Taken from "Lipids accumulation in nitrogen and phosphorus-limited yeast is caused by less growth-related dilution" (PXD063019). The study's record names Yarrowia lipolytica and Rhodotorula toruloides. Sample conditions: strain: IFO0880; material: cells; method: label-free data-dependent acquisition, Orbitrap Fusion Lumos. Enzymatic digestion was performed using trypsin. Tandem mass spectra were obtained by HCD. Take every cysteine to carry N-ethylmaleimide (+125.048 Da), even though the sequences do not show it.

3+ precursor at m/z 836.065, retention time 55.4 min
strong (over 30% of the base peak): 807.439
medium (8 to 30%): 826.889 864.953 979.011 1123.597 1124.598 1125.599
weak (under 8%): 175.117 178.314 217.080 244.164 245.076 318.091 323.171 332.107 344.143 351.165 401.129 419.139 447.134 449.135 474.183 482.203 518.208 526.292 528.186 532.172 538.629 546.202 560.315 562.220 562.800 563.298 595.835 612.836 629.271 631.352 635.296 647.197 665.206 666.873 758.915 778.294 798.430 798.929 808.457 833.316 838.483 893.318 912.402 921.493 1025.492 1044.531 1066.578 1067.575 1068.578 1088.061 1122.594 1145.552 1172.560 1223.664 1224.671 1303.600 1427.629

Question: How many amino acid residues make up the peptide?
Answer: Its length is 24 residues.

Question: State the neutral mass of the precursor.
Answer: A neutral mass of 2505.173 Da follows from (m/z − 1.00728) × 3.

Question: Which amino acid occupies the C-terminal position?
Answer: The residue is arginine (R).

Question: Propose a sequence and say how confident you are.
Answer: TDDSMDIDPPSAAAPPSRPPLAER (99%)

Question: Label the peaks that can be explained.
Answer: 175.12 [y1], 217.08 [b2], 318.09 [int DDS], 332.11 [b3], 344.14 [int DID], 401.13 [b4-18], 419.14 [b4], 449.14 [int DDSM], 532.17 [b5-18], 560.32 [y10^2+], 595.84 [y11^2+], 631.35 [y12^2+], 647.20 [b6-18], 665.21 [b6], 666.87 [y13^2+], 758.92 [y15^2+], 778.29 [b7], 798.43 [y16-18^2+], 798.93 [y16-17^2+], 807.44 [y16^2+], 838.48 [y7], 864.95 [y17^2+], 893.32 [b8], 921.49 [y18^2+], 979.01 [y19^2+], 1044.53 [y20^2+], 1145.55 [y22^2+]
Further peaks fit a co-eluting peptide: QPAAMFINYSSQDAK/2 at m/z 835.89, with 635.30 [y6], 912.40 [y8], 1025.49 [y9], 1172.56 [y10], 1303.60 [y11]